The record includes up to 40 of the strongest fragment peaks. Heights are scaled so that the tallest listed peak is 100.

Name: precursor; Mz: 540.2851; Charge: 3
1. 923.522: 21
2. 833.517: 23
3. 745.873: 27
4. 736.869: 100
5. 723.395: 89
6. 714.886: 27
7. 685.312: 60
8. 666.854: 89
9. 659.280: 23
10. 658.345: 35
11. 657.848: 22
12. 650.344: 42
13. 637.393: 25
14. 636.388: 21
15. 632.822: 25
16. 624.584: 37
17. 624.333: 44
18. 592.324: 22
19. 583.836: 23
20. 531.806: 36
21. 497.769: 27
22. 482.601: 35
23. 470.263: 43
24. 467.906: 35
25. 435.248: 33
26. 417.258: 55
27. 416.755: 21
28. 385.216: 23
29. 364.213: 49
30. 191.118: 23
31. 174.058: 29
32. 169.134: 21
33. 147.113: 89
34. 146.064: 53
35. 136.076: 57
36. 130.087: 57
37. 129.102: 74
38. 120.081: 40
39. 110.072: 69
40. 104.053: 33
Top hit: (ac)-MLSSRAQAARTAADK
P(correct): 0.60
Runners-up: another sequence or form [0.40]
Peak labels:
| m/z | ion |
|---|---|
| 736.87 | b14(2+) |
| 666.85 | y13(2+) |
| 147.11 | y1 |
| 723.40 | y14(2+) |
| 129.10 | y1-H2O |
| 130.09 | y1-NH3 |
| 146.06 | a1 |
| 482.60 | y14(3+) |
| 658.35 | y13-NH3(2+) |
| 104.05 | immonium M |
| 174.06 | b1 |
| 714.89 | y14-NH3(2+) |
| 657.85 | y13-H2O(2+) |

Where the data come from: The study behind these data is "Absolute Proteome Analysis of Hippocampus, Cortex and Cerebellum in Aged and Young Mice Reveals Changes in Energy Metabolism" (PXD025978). The sample was taken from Mus musculus. Sample conditions: strain: C57BL/10J; extract: SDS lysate, MED FASP LysC and trypsin digest. The enzyme used for digestion was trypsin. The instrument in this experiment was Q Exactive HF; ions were fragmented by HCD.